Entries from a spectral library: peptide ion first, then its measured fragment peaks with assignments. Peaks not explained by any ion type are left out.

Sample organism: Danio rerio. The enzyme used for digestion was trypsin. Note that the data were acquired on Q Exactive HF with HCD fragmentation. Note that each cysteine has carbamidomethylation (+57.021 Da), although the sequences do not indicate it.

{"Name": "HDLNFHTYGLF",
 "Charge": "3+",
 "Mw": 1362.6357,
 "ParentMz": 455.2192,
 "m_z": [627.29, 599.30, 543.24, 534.74, 534.24, 514.74, 480.22, 433.20, 424.69, 424.20, 382.68, 253.09, 166.09, 120.08, 110.07],
 "i": [11, 4, 25, 4, 3, 4, 5, 16, 3, 11, 12, 13, 60, 100, 43],
 "ann": ["b5", "a5", "b9(2+)", "b9-NH3(2+)", "b9-H2O(2+)", "b8(2+)", "b4", "b7(2+)", "b7-NH3(2+)", "b7-H2O(2+)", "b6(2+)", "b2", "y1", "imm(F)", "imm(H)"]}
Confidence: very strong

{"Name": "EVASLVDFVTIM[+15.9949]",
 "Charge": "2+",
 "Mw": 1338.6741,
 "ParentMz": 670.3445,
 "m_z": [714.37, 696.35, 599.34, 581.34, 500.28, 482.26, 415.22, 387.19, 380.19, 369.18, 362.17, 279.14, 229.12, 215.14, 211.11, 201.12, 166.05, 120.08],
 "i": [8, 6, 5, 6, 4, 11, 5, 4, 13, 10, 8, 32, 20, 11, 5, 36, 100, 33],
 "ann": ["b7", "b7-H2O", "b6", "b6-H2O", "b5", "b5-H2O", "internal SLVD", "b4", "y3", "b4-H2O", "y3-H2O", "y2", "b2", "y2-CH4SO", "b2-H2O", "a2", "y1", "imm(F)"]}
Confidence: very strong

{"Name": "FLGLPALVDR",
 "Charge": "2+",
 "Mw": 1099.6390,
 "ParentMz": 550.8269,
 "m_z": [840.50, 670.39, 653.37, 573.34, 335.70, 318.18, 284.20, 282.18, 261.16, 233.17, 175.12, 169.10, 120.08],
 "i": [53, 100, 4, 5, 13, 55, 3, 4, 25, 44, 24, 4, 55],
 "ann": ["y8", "y6", "y6-NH3", "y5", "y6(2+)", "b3", "internal LGL", "internal LPA", "b2", "a2", "y1", "internal PA", "imm(F)"]}
Confidence: very strong